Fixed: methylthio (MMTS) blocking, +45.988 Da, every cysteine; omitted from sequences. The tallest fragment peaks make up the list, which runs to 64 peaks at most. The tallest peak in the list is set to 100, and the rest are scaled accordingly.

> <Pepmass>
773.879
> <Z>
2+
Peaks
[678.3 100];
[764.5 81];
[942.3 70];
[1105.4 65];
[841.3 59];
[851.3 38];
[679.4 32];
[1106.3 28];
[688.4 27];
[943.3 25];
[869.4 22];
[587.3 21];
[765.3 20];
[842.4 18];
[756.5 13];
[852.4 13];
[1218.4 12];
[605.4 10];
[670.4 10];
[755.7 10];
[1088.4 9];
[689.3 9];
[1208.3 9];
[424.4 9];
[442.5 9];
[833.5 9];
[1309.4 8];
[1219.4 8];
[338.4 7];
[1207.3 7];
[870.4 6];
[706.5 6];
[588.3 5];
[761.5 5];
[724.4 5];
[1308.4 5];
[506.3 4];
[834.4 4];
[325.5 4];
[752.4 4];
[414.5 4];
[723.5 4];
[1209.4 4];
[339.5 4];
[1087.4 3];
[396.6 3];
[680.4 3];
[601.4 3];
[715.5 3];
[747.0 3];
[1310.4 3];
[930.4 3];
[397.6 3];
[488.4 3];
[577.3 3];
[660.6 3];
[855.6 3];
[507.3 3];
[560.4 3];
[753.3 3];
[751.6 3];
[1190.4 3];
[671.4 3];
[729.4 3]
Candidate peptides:
  VAGTLYTYPENYR (secure)
Calculated monoisotopic mass: 1545.7464 Da
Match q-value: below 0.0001
Source protein: Elongation factor 1-gamma (BEMITA_LOCUS7125, A0A9P0ABE7)
Taxon: Bemisia tabaci
Observed mass: 1545.743 Da
Residues whose order the peaks leave open: A2-T4, P9-R13
Interpreted peaks:
b5 442.5
a6 577.3
b6-H2O 587.3
b6-H2O M+1 588.3
b6 605.4
y5 678.3
y5 M+1 679.4
b7-H2O 688.4
b7-H2O M+1 689.3
b7 706.5
y12^2 724.4
prec-H2O^2 764.5
y6 841.3
y6 M+1 842.4
b8-H2O 851.3
b8-H2O M+1 852.4
b8 869.4
b8 M+1 870.4
y7 942.3
y7 M+1 943.3
y8-H2O 1087.4
y8-NH3 1088.4
y8 1105.4
y8 M+1 1106.3
y9 1218.4
y9 M+1 1219.4

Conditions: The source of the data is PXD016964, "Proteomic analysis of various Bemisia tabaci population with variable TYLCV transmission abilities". This sample is of Bemisia tabaci origin. Conditions of this sample: material: whole adult insects; medium: cotton seedlings. The enzyme used for digestion was trypsin. Instrument: LTQ Orbitrap Velos. The fragment scans are low resolution (about ±0.5 m/z).